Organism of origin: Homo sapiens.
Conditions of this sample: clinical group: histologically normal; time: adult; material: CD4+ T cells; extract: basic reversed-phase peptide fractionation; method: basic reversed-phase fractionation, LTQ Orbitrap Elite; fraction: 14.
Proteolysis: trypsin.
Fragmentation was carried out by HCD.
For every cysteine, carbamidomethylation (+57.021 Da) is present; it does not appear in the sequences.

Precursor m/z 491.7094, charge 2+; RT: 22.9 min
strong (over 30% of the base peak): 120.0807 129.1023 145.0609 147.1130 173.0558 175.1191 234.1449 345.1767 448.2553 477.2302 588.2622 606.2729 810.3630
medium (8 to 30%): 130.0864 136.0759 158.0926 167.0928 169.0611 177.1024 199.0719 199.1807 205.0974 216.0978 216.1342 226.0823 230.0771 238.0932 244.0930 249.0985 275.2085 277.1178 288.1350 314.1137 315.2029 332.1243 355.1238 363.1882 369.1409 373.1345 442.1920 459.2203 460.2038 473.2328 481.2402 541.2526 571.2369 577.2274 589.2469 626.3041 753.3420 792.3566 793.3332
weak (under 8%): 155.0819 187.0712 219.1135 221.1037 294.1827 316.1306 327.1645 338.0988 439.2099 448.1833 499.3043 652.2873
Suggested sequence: (carb)-EGFENESK, 0.99
Modifications: carbamylation on the N-terminus
Chemical formula: C40H59N11O18
Theoretical neutral mass: 981.4040 Da
Share of listed intensity explained: 71%
Protein: Guanylate-binding protein 2 (GBP2, P32456)
Position in protein: 561-568
Stretches of unproven order: none
Identified fragments: y_7 at 810.3630; b_1 at 173.0558; y_5 at 606.2729; y_2 at 234.1449; Imm-F at 120.0807; y_4 at 477.2302; a_1 at 145.0609; y_1-H2O at 129.1023; y_5-H2O at 588.2622; y_1 at 147.1130; y_3-H2O at 345.1767; y_1-NH3 at 130.0864; internal-GF-CO at 177.1024; internal-EN at 244.0930; y_3 at 363.1882; b_2 at 230.0771; y_6 at 753.3420; y_4-NH3 at 460.2038; internal-EN-H2O at 226.0823; internal-GF at 205.0974; y_5-NH3 at 589.2469; internal-FE at 277.1178; internal-EN-CO at 216.0978; y_2-H2O at 216.1342; y_7-NH3 at 793.3332; internal-ENE-H2O at 355.1238; y_7-H2O at 792.3566; y_4-H2O at 459.2203; internal-ENE at 373.1345; internal-GFEN at 448.1833